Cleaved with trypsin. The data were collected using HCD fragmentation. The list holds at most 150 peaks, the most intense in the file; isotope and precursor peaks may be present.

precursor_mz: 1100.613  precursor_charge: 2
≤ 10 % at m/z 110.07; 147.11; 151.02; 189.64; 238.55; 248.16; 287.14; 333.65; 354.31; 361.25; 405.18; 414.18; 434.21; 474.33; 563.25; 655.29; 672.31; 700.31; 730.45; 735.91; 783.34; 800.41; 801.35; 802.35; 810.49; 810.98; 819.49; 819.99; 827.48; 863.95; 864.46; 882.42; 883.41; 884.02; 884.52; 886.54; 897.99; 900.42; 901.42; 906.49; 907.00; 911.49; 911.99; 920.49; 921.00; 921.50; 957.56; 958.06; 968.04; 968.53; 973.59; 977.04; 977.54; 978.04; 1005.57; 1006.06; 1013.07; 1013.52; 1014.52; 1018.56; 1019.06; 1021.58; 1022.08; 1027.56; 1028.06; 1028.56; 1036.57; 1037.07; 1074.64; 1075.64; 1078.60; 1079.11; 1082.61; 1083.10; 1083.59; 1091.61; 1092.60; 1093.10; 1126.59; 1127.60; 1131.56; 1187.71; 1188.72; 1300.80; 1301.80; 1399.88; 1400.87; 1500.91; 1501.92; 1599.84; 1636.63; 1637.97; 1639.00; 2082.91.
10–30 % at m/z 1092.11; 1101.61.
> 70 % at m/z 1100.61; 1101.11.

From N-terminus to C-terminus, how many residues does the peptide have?
20 residues in total.

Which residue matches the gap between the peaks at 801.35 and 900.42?
Gap of 99.07 observed, consistent with residue mass 99.07 for valine (V).

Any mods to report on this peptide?
No, there is none to report.

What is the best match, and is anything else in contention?
SAQFEHTVLITSRGAQILTK, probability 99%

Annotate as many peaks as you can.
{"110.07": "imm H", "147.11": "y1", "248.16": "y2", "287.14": "b3", "361.25": "y3", "405.18": "internal QFE", "414.18": "internal FEH", "434.21": "b4", "474.33": "y4", "563.25": "b5", "672.31": "a6", "700.31": "b6", "730.45": "y7", "735.91": "b13²⁺", "783.34": "b7-H2O", "801.35": "b7", "802.35": "b7 iso1", "810.49": "y15-H2O²⁺", "810.98": "y15-NH3²⁺", "819.49": "y15²⁺", "819.99": "y15²⁺ iso1", "863.95": "b16²⁺", "864.46": "b16²⁺ iso1", "882.42": "b8-H2O", "884.02": "y16²⁺", "884.52": "y16²⁺ iso1", "886.54": "y8", "900.42": "b8", "901.42": "b8 iso1", "911.49": "b17-H2O²⁺", "911.99": "b17-H2O²⁺ iso1", "920.49": "b17²⁺", "921.00": "b17²⁺ iso1", "921.50": "b17²⁺ iso2", "957.56": "y17²⁺", "958.06": "y17²⁺ iso1", "968.04": "b18-H2O²⁺", "973.59": "y9", "977.04": "b18²⁺", "977.54": "b18²⁺ iso1", "978.04": "b18²⁺ iso2", "1013.07": "y18-NH3²⁺", "1013.52": "b9", "1014.52": "b9 iso1", "1018.56": "b19-H2O²⁺", "1019.06": "b19-NH3²⁺", "1021.58": "y18²⁺", "1022.08": "y18²⁺ iso1", "1027.56": "b19²⁺", "1074.64": "y10", "1075.64": "y10 iso1", "1091.61": "parent-H2O²⁺", "1092.11": "parent-NH3²⁺", "1092.60": "parent-NH3²⁺ iso1", "1093.10": "parent-NH3²⁺ iso2", "1100.61": "parent²⁺", "1101.11": "parent²⁺ iso1", "1101.61": "parent²⁺ iso2", "1126.59": "b10", "1127.60": "b10 iso1", "1187.71": "y11", "1188.72": "y11 iso1", "1300.80": "y12", "1301.80": "y12 iso1", "1399.88": "y13", "1500.91": "y14", "1637.97": "y15"}